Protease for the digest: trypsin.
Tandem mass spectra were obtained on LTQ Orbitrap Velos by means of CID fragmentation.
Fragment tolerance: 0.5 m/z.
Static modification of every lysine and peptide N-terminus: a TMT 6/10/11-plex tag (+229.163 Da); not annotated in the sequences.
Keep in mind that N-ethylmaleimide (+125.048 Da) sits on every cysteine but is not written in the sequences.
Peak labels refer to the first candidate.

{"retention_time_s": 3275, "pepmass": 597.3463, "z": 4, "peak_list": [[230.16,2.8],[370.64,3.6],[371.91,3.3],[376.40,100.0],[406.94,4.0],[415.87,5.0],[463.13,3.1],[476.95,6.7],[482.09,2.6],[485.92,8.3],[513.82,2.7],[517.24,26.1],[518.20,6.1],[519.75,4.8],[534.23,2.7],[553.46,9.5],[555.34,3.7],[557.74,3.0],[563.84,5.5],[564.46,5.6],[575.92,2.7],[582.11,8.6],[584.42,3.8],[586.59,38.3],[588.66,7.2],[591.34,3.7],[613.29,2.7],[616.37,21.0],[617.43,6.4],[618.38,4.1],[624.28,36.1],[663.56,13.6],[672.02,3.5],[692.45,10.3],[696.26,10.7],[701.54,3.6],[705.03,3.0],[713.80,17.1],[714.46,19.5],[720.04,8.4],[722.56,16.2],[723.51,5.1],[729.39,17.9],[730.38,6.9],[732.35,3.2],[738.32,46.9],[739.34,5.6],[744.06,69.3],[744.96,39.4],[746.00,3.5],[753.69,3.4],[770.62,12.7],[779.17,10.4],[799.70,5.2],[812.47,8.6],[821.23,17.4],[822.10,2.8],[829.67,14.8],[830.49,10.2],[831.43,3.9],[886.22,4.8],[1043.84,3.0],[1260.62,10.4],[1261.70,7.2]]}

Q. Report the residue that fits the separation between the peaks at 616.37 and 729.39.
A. They sit 113.02 apart, and that matches leucine or isoleucine (L/I) (residue mass 113.08).

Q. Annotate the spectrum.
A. b15+++ = 738.32 | y13+++ = 624.28 | b3+ = 517.24 | b4+ = 616.37 | b5+ = 729.39 | y9++ = 722.56 | y11++ = 829.67 | y15+++ = 696.26 | b10+ = 1260.62 | y10++ = 779.17 | y11+++ = 553.46 | b6-H2O+ = 812.47 | y5++ = 485.92 | b10+ M+1 = 1261.70 | b5+ M+1 = 730.38 | b4+ M+1 = 617.43 | b3+ M+1 = 518.20 | y6++ = 563.84 | y12++ = 886.22 | y8++ = 672.02 | y4++ = 371.91

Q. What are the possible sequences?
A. ATDVLTITTDRCPLKR
Confidence: 99%

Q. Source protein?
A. Small ribosomal subunit protein mS35 (Mrps35, Q8BJZ4), residues 198 to 213.

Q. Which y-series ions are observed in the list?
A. y4, y5, y6, y8, y9, y10, y11, y12, y13 and y15.

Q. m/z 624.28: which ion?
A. Peak at m/z 624.28, assigned y13+++: the last 13 residues (VLTITTDRCPLKR), charge 3+.